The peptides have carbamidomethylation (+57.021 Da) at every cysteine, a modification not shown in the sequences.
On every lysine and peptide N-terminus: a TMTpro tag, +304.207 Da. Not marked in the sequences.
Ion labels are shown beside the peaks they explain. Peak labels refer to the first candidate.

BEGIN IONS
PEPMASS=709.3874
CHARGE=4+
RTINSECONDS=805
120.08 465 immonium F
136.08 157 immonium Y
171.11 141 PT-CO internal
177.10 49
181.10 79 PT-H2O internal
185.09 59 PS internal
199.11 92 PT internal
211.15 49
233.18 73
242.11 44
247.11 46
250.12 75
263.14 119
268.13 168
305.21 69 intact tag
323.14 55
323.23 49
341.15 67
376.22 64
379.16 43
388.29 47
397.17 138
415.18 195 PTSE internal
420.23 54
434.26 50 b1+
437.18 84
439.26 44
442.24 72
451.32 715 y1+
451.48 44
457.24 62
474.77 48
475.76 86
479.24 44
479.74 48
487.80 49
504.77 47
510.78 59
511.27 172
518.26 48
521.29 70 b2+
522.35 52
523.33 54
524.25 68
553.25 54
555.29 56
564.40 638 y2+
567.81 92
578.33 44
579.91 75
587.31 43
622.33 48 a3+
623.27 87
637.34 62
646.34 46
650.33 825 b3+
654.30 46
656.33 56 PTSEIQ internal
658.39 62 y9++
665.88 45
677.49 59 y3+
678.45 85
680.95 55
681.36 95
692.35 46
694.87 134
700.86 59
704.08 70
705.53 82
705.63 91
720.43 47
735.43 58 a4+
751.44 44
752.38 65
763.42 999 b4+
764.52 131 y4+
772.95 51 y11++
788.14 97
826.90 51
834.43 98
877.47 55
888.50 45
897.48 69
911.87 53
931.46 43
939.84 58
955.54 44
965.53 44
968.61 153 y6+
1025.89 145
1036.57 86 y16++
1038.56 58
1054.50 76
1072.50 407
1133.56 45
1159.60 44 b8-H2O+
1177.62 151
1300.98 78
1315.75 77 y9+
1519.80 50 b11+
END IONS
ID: ESEIPTSEIQTPSYGFSLLK (firm, 99%)
Chemical formula: C116[13C]14H206N24[15N]4O41 | Calculated monoisotopic mass: 2833.5246 Da | Precursor error: -1.5 ppm | Bonds covered: 11 of 19 | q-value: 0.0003 | Taxon: Homo sapiens | Residues the ladder does not order: P5-I9, Q10-T11, P12-Y14, G15-F16

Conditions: Biological source: Homo sapiens. The sample: run type: fraction series; material: spinal cord tissue; extract: high-pH reversed-phase peptide fraction; fraction: 87. Proteins were proteolysed with trypsin. Which instrument and fragmentation? Orbitrap Astral and HCD.